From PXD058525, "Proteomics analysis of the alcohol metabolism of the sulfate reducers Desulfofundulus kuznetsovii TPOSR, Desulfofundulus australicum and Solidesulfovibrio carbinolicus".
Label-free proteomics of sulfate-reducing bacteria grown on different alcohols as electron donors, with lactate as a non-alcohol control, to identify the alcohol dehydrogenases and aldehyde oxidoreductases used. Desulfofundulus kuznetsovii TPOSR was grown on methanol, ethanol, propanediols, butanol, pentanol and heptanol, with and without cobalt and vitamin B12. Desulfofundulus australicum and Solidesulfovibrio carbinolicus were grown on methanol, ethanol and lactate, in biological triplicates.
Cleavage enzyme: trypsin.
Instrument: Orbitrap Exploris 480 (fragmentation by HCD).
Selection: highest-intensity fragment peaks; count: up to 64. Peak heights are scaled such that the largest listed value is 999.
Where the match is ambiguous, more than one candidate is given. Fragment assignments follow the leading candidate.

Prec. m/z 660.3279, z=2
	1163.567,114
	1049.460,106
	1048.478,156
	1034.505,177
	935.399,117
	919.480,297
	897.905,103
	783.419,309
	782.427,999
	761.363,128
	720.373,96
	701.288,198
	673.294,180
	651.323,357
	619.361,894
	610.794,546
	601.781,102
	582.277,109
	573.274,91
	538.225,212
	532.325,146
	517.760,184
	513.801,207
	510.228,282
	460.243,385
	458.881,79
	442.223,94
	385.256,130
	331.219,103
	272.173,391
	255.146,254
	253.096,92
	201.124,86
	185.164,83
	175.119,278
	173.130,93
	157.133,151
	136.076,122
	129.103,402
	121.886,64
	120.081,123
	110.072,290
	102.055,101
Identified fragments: 175.119 (y1+ +R); 272.173 (y2+ +P); 385.256 (y3+ +I); 532.325 (y4+ +F); 619.361 (y5+ +S); 782.427 (y6+ +Y); 919.480 (y7+ +H); 460.243 (y7++); 1034.505 (y8+ +D); 517.760 (y8++); 1163.567 (y9+ +E); 582.277 (y9++); 610.794 (y10++ +G); 538.225 (b5+); 701.288 (b6+ +Y); 935.399 (b8+ +SF); 1048.478 (b9+ +I); 573.274 (b10++ +P); 255.146 (y2-NH3+); 601.781 (y10-H2O++); 129.103 (a2+); 673.294 (a6+); 651.323 (precursor-H2O++); 253.096 (int DH); 102.055 (immonium E); 110.072 (immonium H); 120.081 (immonium F); 136.076 (immonium Y)
Leading candidate: VGEDHYSFIPR
Confidence: very high
Lower-ranked matches: none found
Elemental formula: C60H86N16O18; Share of listed intensity explained: 79%; Bonds covered: 10 of 10; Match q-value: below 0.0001; From protein: TrkA family potassium uptake protein (C3Y92_00450, A0A4P6HX25); Protein positions: 182-192; Observed mass: 1318.641 Da; Stretches of unproven order: none